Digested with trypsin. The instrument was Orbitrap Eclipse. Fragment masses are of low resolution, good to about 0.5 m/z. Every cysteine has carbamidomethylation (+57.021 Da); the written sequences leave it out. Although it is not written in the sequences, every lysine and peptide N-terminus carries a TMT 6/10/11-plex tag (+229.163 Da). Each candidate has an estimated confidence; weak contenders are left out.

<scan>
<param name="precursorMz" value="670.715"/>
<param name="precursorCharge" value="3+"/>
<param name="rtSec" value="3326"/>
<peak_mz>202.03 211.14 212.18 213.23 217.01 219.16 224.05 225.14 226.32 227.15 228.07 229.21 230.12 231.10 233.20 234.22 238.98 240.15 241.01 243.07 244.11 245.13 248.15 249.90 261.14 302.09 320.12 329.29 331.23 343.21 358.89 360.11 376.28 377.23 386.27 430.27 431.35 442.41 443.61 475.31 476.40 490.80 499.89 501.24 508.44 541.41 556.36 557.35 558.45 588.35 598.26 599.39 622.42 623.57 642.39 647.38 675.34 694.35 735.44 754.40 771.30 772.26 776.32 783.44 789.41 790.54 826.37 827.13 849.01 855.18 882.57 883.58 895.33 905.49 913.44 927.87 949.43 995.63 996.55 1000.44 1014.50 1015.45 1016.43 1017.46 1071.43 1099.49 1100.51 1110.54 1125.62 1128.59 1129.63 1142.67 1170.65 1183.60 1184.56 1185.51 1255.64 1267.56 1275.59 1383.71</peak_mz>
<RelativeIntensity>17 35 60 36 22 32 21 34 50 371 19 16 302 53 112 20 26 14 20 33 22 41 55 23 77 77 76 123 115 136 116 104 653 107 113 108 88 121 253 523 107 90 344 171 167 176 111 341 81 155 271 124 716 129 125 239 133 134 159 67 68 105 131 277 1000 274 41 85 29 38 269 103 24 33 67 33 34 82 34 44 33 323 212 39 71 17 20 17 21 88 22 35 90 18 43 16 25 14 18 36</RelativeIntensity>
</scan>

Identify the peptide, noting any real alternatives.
{"EAASSNPEIFLFVK": "firm, 99%"}

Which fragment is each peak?
ion	m/z
y1	376.28
y2	475.31
y3	622.42
y4	735.44
y5	882.57
y6	995.63
y13^2+	826.37
b2	430.27
b3	501.24
b4	588.35
b5	675.34
b6	789.41
b7^2+	443.61
b8	1015.45
b8^2+	508.44
b9	1128.59
b10	1275.59
b6-H2O	771.30
a1	331.23
a5	647.38
y1 iso1	377.23
y2 iso1	476.40
y3 iso1	623.57
b6 iso1	790.54
y5 iso1	883.58
y6 iso1	996.55
b8 iso1	1016.43
b9 iso1	1129.63

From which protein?
Chloride intracellular channel protein (Clic5, A0A668KLB7), residues 242 to 255.

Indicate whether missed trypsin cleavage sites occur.
None were missed.

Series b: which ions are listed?
b2, b3, b4, b5, b6, b7, b8, b9 and b10.